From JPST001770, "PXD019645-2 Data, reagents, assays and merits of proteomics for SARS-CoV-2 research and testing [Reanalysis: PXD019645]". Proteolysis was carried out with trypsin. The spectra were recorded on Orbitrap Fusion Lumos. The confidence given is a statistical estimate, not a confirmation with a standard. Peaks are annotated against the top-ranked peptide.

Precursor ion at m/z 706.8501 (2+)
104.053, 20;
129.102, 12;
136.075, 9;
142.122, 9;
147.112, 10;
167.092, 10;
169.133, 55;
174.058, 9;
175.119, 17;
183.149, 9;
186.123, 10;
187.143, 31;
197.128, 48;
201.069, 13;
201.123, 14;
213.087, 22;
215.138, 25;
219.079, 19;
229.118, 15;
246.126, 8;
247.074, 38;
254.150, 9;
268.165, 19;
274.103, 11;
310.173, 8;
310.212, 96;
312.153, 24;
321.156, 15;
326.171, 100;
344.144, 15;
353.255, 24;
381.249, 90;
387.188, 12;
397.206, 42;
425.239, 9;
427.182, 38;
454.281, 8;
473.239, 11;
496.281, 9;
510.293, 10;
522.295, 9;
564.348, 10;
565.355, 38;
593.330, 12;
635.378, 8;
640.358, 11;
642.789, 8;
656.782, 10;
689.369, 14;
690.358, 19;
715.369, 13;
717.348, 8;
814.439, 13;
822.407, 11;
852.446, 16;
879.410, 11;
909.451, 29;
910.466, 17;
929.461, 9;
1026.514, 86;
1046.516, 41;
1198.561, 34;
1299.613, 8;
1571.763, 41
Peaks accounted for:
y1-H2O	129.10
immonium Y	136.08
y1	147.11
a2	187.14
b2-H2O	197.13
b2	215.14
b3-H2O	254.15
int. TGD	274.10
y2	310.17
int. PDV	312.15
b4	387.19
int. PDVL	425.24
int. DPDV	427.18
y3	473.24
y5	715.37
int. PDVLEY	717.35
y6	814.44
y7	929.46
y8	1026.51
y10	1198.56
y11	1299.61
Sequences that fit:
#1 LTGDPDVLEYYK - 0.99
Formula: C65H97N13O22
Monoisotopic mass: 1411.6871 Da
Mass error: -1.0 ppm
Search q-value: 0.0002
Neutral mass: 1411.686 Da